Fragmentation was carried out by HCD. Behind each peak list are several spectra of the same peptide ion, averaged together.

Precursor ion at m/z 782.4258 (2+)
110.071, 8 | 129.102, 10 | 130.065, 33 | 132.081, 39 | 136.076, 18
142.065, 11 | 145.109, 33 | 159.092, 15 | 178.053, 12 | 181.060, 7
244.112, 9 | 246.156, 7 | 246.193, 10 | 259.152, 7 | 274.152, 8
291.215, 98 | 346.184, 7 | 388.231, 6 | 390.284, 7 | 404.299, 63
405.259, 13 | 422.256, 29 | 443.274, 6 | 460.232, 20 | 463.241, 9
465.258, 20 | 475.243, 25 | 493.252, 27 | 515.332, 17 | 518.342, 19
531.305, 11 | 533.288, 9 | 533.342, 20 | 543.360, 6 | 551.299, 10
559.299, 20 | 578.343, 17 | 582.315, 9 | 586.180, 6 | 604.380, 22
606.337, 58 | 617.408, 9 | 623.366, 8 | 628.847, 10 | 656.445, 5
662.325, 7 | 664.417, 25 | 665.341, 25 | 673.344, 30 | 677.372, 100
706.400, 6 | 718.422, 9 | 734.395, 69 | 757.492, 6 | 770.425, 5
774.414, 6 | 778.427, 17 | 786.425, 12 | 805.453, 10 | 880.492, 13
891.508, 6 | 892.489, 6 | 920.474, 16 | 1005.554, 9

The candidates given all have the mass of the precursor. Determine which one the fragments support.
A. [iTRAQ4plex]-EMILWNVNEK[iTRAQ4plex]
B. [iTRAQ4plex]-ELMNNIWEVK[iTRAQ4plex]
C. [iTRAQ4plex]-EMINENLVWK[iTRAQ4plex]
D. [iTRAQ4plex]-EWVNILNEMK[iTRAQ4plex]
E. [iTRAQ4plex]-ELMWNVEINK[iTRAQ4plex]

Answer: D, [iTRAQ4plex]-EWVNILNEMK[iTRAQ4plex]. Totals of matched b and y ions: 2 for A, 3 for B, 2 for C, 12 for D and 4 for E.

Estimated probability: 99%
Peak annotations: 291.215 [y1]; 422.256 [y2]; 551.299 [y3]; 665.341 [y4]; 778.427 [y5]; 891.508 [y6]; 1005.554 [y7]; 274.152 [b1]; 460.232 [b2]; 559.299 [b3]; 673.344 [b4]; 786.425 [b5]; 533.288 [y3-18]; 246.156 [a1]; 531.305 [a3]; 159.092 [immonium W]; 145.109 [intact tag]